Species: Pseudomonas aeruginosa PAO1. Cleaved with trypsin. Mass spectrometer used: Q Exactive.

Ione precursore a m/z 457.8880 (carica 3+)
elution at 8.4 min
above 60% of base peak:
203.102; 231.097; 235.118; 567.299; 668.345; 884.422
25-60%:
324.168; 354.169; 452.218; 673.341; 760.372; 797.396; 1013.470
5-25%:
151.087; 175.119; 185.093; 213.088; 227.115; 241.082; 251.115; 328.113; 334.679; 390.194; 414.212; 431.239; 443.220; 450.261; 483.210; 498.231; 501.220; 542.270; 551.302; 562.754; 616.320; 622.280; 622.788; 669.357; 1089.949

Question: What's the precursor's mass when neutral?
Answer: 1370.642 Da, found by subtracting 1.00728 from the m/z and multiplying the difference by 3.

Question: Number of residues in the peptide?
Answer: Length: 12 residues.

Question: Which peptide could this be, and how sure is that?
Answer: KTEESETSRPHA, 99%

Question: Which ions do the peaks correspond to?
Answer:
m/z 231.097: TE internal
m/z 884.422: y8
m/z 668.345: y6
m/z 235.118: PH internal
m/z 203.102: TE-CO internal
m/z 567.299: y5
m/z 1013.470: y9
m/z 797.396: y7
m/z 452.218: p-NH3+++
m/z 324.168: y3
m/z 213.088: TE-H2O internal
m/z 390.194: y7-H2O++
m/z 622.788: y11++ isotope
m/z 622.280: y11++
m/z 498.231: y9-H2O++
m/z 562.754: y10-H2O++
m/z 227.115: y2
m/z 334.679: y6++

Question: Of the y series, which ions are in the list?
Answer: y2, y3, y5, y6, y7, y8, y9 and y11.